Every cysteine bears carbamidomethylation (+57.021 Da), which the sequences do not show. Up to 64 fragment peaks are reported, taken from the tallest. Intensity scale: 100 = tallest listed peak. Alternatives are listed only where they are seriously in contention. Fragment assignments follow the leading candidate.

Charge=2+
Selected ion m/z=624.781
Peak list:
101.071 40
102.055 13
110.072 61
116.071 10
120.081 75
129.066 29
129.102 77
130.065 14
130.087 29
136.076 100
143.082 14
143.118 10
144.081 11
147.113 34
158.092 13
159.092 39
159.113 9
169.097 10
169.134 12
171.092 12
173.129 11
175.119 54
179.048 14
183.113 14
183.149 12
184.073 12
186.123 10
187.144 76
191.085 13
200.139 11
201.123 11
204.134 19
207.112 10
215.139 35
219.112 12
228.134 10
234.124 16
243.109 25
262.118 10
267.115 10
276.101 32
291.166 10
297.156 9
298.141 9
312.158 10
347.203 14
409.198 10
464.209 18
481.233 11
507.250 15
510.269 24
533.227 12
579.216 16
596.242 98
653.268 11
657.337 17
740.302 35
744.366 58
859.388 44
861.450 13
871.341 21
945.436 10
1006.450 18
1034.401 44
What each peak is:
175.119 → y1
347.203 → y3
510.269 → y4
657.337 → y5
744.366 → y6
859.388 → y7
1006.450 → y8
129.066 → b2
243.109 → b3
158.092 → y1-NH3
101.071 → a2
120.081 → immonium F
136.076 → immonium Y
First choice: GANFDSFYATR
Estimated confidence: good
Modifications: none; Theoretical neutral mass: 1247.5571 Da; Bond coverage: 8 of 10; Residues the ladder does not order: G1-A2, A9-T10

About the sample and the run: The sample analysed here came from Neurospora crassa. Sample details: strain: FGSC 2489; genotype: wild type; medium: Vogel's salts, pre-grown on 2% sucrose; treatment: glucomannodextrins; dose: 2 mM; time: 2 minute. For digestion, trypsin was used. For these measurements the instrument was Q Exactive.